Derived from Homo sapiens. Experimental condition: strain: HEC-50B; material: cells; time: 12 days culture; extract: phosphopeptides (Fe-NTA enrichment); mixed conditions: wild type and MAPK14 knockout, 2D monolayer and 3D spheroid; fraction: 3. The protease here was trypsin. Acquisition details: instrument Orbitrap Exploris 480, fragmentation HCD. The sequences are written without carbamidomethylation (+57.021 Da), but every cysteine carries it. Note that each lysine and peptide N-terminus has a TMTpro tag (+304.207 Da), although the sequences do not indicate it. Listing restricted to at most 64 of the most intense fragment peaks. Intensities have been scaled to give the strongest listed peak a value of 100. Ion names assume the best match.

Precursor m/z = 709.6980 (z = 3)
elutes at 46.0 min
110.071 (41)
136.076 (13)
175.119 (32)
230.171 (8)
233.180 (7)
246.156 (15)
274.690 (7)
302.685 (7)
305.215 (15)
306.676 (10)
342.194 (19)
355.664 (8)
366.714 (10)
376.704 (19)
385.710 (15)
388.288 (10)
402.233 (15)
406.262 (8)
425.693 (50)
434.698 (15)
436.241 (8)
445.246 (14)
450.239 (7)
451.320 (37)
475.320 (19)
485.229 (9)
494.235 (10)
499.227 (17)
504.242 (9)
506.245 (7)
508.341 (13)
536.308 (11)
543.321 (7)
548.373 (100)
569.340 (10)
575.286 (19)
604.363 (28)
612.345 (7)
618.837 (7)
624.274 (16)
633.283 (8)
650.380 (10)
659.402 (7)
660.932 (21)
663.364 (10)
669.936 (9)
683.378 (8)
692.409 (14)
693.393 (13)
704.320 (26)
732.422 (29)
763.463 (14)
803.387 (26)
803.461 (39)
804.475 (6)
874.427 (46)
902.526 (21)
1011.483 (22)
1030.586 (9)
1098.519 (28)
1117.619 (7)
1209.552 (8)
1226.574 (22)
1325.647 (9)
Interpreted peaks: 451.320 = y1; 548.373 = y2; 274.690 = y2 2+; 763.463 = y4; 406.262 = b1; 543.321 = b2; 355.664 = b3 2+; 434.698 = b5 2+; 633.283 = b8 2+; 659.402 = y3-NH3; 612.345 = b3-H3PO4; 306.676 = b3-H3PO4 2+; 683.378 = b4-H3PO4; 342.194 = b4-H3PO4 2+; 385.710 = b5-H3PO4 2+; 425.693 = b5-H2O 2+; 499.227 = b6-H2O 2+; 624.274 = b8-H2O 2+; 110.071 = immonium H; 136.076 = immonium Y; 305.215 = cleaved tag
Peptide candidates:
#1 THS[Phospho]ASFYSVSQPK (99%)
Elemental formula: C80[13C]14H146N19[15N]4O30P
Theoretical neutral mass: 2126.0695 Da
Precursor error: +1.3 ppm
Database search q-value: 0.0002
Source protein: Treslin (TICRR, Q7Z2Z1)
Protein positions: 1024-1036
Protein's organism: Homo sapiens
Neutral mass: 2126.072 Da